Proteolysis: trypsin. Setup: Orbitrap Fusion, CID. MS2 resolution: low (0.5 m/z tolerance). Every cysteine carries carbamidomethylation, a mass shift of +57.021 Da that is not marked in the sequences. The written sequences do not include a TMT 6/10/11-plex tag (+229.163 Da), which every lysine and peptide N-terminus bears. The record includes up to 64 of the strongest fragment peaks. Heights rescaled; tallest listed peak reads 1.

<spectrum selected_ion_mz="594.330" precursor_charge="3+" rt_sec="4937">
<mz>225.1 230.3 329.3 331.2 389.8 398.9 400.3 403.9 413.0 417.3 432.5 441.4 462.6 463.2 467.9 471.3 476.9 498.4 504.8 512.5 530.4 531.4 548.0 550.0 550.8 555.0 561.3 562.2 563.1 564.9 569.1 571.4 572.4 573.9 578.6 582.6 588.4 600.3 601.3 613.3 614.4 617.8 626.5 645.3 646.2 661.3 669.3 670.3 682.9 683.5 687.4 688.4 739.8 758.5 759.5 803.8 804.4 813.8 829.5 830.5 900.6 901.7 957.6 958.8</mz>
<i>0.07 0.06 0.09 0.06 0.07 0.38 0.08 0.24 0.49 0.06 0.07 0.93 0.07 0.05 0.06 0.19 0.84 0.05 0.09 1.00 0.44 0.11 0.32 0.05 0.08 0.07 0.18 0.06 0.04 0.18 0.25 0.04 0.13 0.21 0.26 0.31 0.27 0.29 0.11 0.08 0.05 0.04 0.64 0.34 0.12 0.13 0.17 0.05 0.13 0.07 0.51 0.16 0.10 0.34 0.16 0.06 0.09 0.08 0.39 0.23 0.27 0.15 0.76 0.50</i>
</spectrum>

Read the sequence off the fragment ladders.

The precursor at m/z 594.330, charge 3+, has a neutral mass of 1779.968 Da.

In the y series, reading runs from the C-terminus and begins at water plus a proton (19.018):
y 417.3: +398.3 = an unread stretch
y 530.4: +113.1 = L/I
y 645.3: +114.9 = D
y 758.5: +113.2 = L/I
y 829.5: +71.0 = A
y 900.6: +71.1 = A
y 957.6: +57.0 = G
Step from the last y ion to MH+: 823.4 = an unread stretch

b ions: N-terminus first, starting mass one proton (1.007):
b1 329.3: +328.3 = V with the terminal +229.16
b2 400.3: +71.0 = A
b3 471.3: +71.0 = A
b4 600.3: +129.0 = E
b5 687.4: +87.1 = S

Across the two ladders, b 687.4 to the complement of y 957.6: 137.0 = H

These steps get as far as VAAESHGAALDL<gap 398.3>, leaving the gaps open. L = Leu or Ile.

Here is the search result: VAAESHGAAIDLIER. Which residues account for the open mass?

Gap 398.3 -> IER (398.228)
The peptide's calculated mass is 1779.968 Da.

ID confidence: 99%
Fragment assignments: 417.3 -> y3, 530.4 -> y4, 645.3 -> y5, 758.5 -> y6, 829.5 -> y7, 900.6 -> y8, 957.6 -> y9, 548.0 -> y10++, 329.3 -> b1, 400.3 -> b2, 471.3 -> b3, 600.3 -> b4, 687.4 -> b5, 413.0 -> b6++, 441.4 -> b7++, 476.9 -> b8++, 512.5 -> b9++, 569.1 -> b10++, 626.5 -> b11++, 682.9 -> b12++, 739.8 -> b13++, 804.4 -> b14++, 669.3 -> b5-H2O, 467.9 -> b8-H2O++, 588.4 -> precursor-H2O+++, 531.4 -> y4 iso1, 601.3 -> b4 iso1, 646.2 -> y5 iso1, 670.3 -> b5-H2O iso1, 688.4 -> b5 iso1, 759.5 -> y6 iso1, 830.5 -> y7 iso1, 901.7 -> y8 iso1, 958.8 -> y9 iso1